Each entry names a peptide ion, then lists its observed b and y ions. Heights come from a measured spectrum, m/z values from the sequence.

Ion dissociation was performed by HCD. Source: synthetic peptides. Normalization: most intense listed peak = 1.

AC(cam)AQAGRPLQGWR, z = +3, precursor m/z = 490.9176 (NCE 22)
peak 232.075 I=0.210 [b2], peak 303.112 I=0.050 [b3], peak 431.171 I=0.020 [b4], peak 485.272 I=0.140 [y8(2+)], peak 502.208 I=0.020 [b5], peak 520.791 I=0.220 [y9(2+)], peak 584.820 I=0.330 [y10(2+)], peak 620.339 I=1.000 [y11(2+)], peak 700.354 I=0.050 [y12(2+)], peak 756.415 I=0.010 [y6]

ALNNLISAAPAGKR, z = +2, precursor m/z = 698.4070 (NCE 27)
peak 175.119 I=0.060 [y1], peak 185.128 I=0.030 [b2], peak 299.171 I=0.050 [b3], peak 413.214 I=0.140 [b4], peak 526.298 I=0.370 [b5], peak 528.325 I=0.300 [y5], peak 549.325 I=0.030 [y11(2+)], peak 599.362 I=0.230 [y6], peak 606.346 I=0.210 [y12(2+)], peak 639.382 I=0.080 [b6],
peak 670.399 I=0.230 [y7], peak 757.432 I=1.000 [y8], peak 868.489 I=0.020 [b9], peak 870.516 I=0.850 [y9], peak 983.600 I=0.110 [y10], peak 1097.643 I=0.090 [y11]

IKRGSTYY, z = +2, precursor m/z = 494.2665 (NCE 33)
peak 182.081 I=1.000 [y1], peak 242.186 I=0.020 [b2], peak 322.198 I=0.080 [b6(2+)], peak 345.145 I=0.280 [y2], peak 398.287 I=0.070 [b3], peak 403.730 I=0.420 [b7(2+)], peak 437.725 I=0.080 [y7(2+)], peak 455.309 I=0.040 [b4], peak 542.341 I=0.090 [b5], peak 643.389 I=0.260 [b6],
peak 746.347 I=0.240 [y6], peak 806.452 I=0.750 [b7], peak 874.442 I=0.290 [y7]

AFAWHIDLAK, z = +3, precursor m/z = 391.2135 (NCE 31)
peak 147.113 I=0.670 [y1], peak 218.150 I=0.260 [y2], peak 219.113 I=0.260 [b2], peak 331.234 I=0.230 [y3], peak 348.706 I=1.000 [y6(2+)], peak 441.745 I=0.340 [y7(2+)], peak 446.261 I=0.360 [y4], peak 477.264 I=0.270 [y8(2+)], peak 550.798 I=0.060 [y9(2+)], peak 559.345 I=0.490 [y5],
peak 696.404 I=0.740 [y6], peak 882.483 I=0.130 [y7], peak 953.520 I=0.040 [y8]

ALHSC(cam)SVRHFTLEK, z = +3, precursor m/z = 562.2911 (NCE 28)
peak 147.113 I=0.240 [y1], peak 185.128 I=0.100 [b2], peak 276.155 I=0.060 [y2], peak 322.187 I=0.200 [b3], peak 409.219 I=0.020 [b4], peak 456.229 I=0.040 [b8(2+)], peak 515.296 I=0.040 [y8(2+)], peak 524.759 I=0.040 [b9(2+)], peak 558.812 I=0.020 [y9(2+)], peak 598.293 I=0.080 [b10(2+)],
peak 638.827 I=0.120 [y10(2+)], peak 648.817 I=0.080 [b11(2+)], peak 682.343 I=1.000 [y11(2+)], peak 705.359 I=0.120 [b12(2+)], peak 750.872 I=0.980 [y12(2+)], peak 769.880 I=0.340 [b13(2+)], peak 774.414 I=0.020 [y6], peak 807.414 I=0.040 [y13(2+)]

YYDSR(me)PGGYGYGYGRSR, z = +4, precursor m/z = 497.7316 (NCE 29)
peak 327.134 I=0.010 [b2], peak 430.539 I=0.020 [y12(3+)], peak 458.225 I=0.020 [y8(2+)], peak 516.255 I=0.480 [y14(3+)], peak 554.597 I=1.000 [y15(3+)], peak 596.778 I=0.020 [y11(2+)], peak 608.952 I=0.690 [y16(3+)], peak 645.305 I=0.080 [y12(2+)]

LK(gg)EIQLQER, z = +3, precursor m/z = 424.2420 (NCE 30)
peak 175.119 I=0.250 [y1], peak 243.140 I=0.050 [b3(2+)], peak 273.156 I=0.030 [y4(2+)], peak 299.682 I=0.020 [b4(2+)], peak 304.162 I=0.330 [y2], peak 356.229 I=0.140 [b2], peak 363.711 I=0.020 [b5(2+)], peak 432.220 I=0.850 [y3], peak 485.272 I=0.490 [b3], peak 545.304 I=1.000 [y4],
peak 579.317 I=0.020 [y8(2+)], peak 598.356 I=0.270 [b4], peak 673.363 I=0.190 [y5], peak 726.414 I=0.150 [b5], peak 839.499 I=0.020 [b6], peak 915.489 I=0.030 [y7]

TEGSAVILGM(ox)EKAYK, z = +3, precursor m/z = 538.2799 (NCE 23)
peak 147.113 I=0.020 [y1], peak 231.098 I=0.320 [b2], peak 288.119 I=0.020 [b3], peak 421.707 I=0.020 [y7(2+)], peak 478.250 I=0.040 [y8(2+)], peak 534.792 I=0.060 [y9(2+)], peak 584.326 I=0.050 [y10(2+)], peak 619.844 I=0.050 [y11(2+)], peak 663.360 I=0.050 [y12(2+)], peak 691.871 I=1.000 [y13(2+)],
peak 756.392 I=0.130 [y14(2+)], peak 842.408 I=0.070 [y7], peak 955.492 I=0.050 [y8], peak 1068.576 I=0.030 [y9]

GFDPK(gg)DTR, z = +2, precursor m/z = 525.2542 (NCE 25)
peak 175.119 I=0.010 [y1], peak 205.097 I=0.170 [b2], peak 276.167 I=0.270 [y2], peak 320.124 I=0.190 [b3], peak 365.696 I=1.000 [y5(2+)], peak 391.194 I=0.040 [y3], peak 423.209 I=0.520 [y6(2+)], peak 496.743 I=0.060 [y7(2+)], peak 633.331 I=0.020 [y4], peak 659.315 I=0.010 [b5],
peak 730.384 I=0.470 [y5], peak 774.342 I=0.100 [b6], peak 845.411 I=0.260 [y6]

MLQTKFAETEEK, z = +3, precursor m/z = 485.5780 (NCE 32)
peak 147.113 I=0.532 [y1], peak 203.103 I=0.043 [y3(2+)], peak 245.132 I=0.447 [b2], peak 276.155 I=0.681 [y2], peak 373.190 I=0.106 [b3], peak 405.198 I=0.106 [y3], peak 474.238 I=0.064 [b4], peak 491.248 I=0.213 [y8(2+)], peak 506.246 I=0.532 [y4], peak 541.772 I=0.298 [y9(2+)],
peak 602.333 I=0.021 [b5], peak 605.801 I=0.362 [y10(2+)], peak 635.288 I=0.383 [y5], peak 662.343 I=0.915 [y11(2+)], peak 706.325 I=0.873 [y6], peak 853.394 I=1.000 [y7], peak 981.489 I=0.298 [y8], peak 1082.536 I=0.340 [y9]

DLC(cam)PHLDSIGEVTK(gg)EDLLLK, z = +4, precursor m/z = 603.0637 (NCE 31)
peak 147.113 I=0.520 [y1], peak 229.118 I=0.540 [b2], peak 260.197 I=0.400 [y2], peak 373.281 I=0.190 [y3], peak 389.149 I=0.190 [b3], peak 486.365 I=0.210 [y4], peak 486.790 I=0.270 [y7(2+)], peak 537.314 I=0.870 [y8(2+)], peak 554.758 I=0.070 [b10(2+)], peak 586.848 I=0.370 [y9(2+)],
peak 601.392 I=0.300 [y5], peak 619.280 I=0.040 [b11(2+)], peak 642.018 I=0.540 [y16(3+)], peak 651.369 I=0.080 [y10(2+)], peak 674.369 I=0.820 [y17(3+)], peak 679.880 I=0.300 [y11(2+)], peak 717.353 I=0.030 [b18(3+)], peak 727.712 I=1.000 [y18(3+)], peak 730.435 I=0.690 [y6], peak 779.938 I=0.060 [y13(2+)],
peak 837.451 I=0.120 [y14(2+)], peak 893.993 I=0.120 [y15(2+)], peak 904.928 I=0.050 [b15(2+)], peak 938.404 I=0.160 [b8], peak 962.523 I=0.170 [y16(2+)], peak 972.572 I=0.420 [y7], peak 1018.983 I=0.040 [b17(2+)], peak 1051.488 I=0.040 [b9], peak 1073.620 I=0.600 [y8], peak 1108.509 I=0.180 [b10],
peak 1172.688 I=0.100 [y9], peak 1237.552 I=0.070 [b11], peak 1358.753 I=0.070 [y11]

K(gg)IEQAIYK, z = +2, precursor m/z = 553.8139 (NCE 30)
peak 147.113 I=0.280 [y1], peak 310.176 I=0.580 [y2], peak 342.687 I=0.010 [b5(2+)], peak 356.229 I=0.160 [b2], peak 423.260 I=0.110 [y3], peak 485.272 I=0.080 [b3], peak 494.297 I=0.140 [y4], peak 613.330 I=0.040 [b4], peak 622.356 I=0.140 [y5], peak 684.367 I=0.160 [b5],
peak 751.398 I=1.000 [y6], peak 797.452 I=0.200 [b6], peak 864.483 I=0.260 [y7], peak 960.515 I=0.070 [b7]

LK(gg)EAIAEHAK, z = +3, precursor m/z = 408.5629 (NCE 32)
peak 147.113 I=0.140 [y1], peak 218.150 I=0.140 [y2], peak 243.140 I=0.030 [b3(2+)], peak 278.148 I=0.110 [y5(2+)], peak 355.209 I=0.300 [y3], peak 484.251 I=0.250 [y4], peak 485.272 I=0.140 [b3], peak 555.289 I=1.000 [y5], peak 555.799 I=0.050 [y9(2+)], peak 556.309 I=0.520 [b4],
peak 668.373 I=0.210 [y6], peak 669.393 I=0.100 [b5], peak 739.410 I=0.170 [y7], peak 868.452 I=0.160 [y8]

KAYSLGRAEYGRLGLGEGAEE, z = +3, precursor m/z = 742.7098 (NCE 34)
peak 148.060 I=0.621 [y1], peak 200.139 I=0.151 [b2], peak 277.103 I=0.091 [y2], peak 363.203 I=0.076 [b3], peak 405.162 I=0.015 [y4], peak 450.235 I=0.015 [b4], peak 488.764 I=0.030 [b9(2+)], peak 563.319 I=0.030 [b5], peak 591.226 I=0.015 [y6], peak 676.857 I=0.045 [b12(2+)],
peak 761.910 I=0.015 [b14(2+)], peak 818.452 I=0.030 [b15(2+)], peak 832.405 I=0.136 [y16(2+)], peak 846.963 I=0.045 [b16(2+)], peak 888.947 I=0.121 [y17(2+)], peak 911.484 I=0.212 [b17(2+)], peak 932.463 I=0.485 [y18(2+)], peak 939.995 I=0.318 [b18(2+)], peak 975.513 I=0.333 [b19(2+)], peak 976.521 I=0.333 [b9],
peak 1013.995 I=0.863 [y19(2+)], peak 1040.035 I=0.258 [b20(2+)], peak 1049.514 I=1.000 [y20(2+)], peak 1250.601 I=0.045 [y12], peak 1450.681 I=0.015 [y14]